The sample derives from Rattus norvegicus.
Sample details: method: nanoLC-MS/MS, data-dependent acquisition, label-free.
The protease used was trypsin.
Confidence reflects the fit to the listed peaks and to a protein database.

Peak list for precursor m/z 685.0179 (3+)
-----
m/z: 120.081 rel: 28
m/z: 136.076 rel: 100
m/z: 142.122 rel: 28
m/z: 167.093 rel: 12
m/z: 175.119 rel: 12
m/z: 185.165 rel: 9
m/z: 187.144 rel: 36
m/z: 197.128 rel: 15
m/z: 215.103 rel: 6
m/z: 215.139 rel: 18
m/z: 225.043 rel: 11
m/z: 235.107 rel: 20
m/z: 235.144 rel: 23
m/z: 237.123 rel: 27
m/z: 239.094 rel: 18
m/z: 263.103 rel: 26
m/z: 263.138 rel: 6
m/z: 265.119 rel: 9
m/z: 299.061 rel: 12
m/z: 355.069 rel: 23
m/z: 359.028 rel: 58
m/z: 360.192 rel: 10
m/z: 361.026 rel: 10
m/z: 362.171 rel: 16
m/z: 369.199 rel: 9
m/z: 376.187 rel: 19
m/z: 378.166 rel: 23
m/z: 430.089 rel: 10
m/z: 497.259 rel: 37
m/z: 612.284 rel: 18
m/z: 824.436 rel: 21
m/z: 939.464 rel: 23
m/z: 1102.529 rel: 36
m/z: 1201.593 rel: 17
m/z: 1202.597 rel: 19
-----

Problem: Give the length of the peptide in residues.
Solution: 16 amino acid residues.

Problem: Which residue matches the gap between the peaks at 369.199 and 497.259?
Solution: Delta = 128.060; match: glutamine (Q) (residue mass 128.059).

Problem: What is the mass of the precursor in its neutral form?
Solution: The value is 2052.032 Da, the product of (m/z − 1.00728) and 3.

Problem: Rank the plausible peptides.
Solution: ITYVDFLVYDVLDQH(+57.02)R
Confidence in the match: 0.90

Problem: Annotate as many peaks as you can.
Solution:
imm. Y: 136.076
y3: 497.259
y8: 1102.529
a2: 187.144
imm. F: 120.081
internal TY-CO: 237.123
internal DF: 263.103
internal YV-CO: 235.144
internal YVD: 378.166
y7: 939.464
y6: 824.436
internal DF-CO: 235.107
internal DFL: 376.187
y9 13C: 1202.597
y4: 612.284
b2: 215.139
y9: 1201.593
internal VDF: 362.171
b2-H2O: 197.128
y1: 175.119
b3-H2O: 360.192
internal TY: 265.119
y2: 369.199
internal YV: 263.138
internal VD: 215.103

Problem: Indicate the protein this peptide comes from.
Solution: Glutathione S-transferase Mu 2 (Gstm2, P08010), residues 153 to 168 (not unique: other genes encoding it, 1).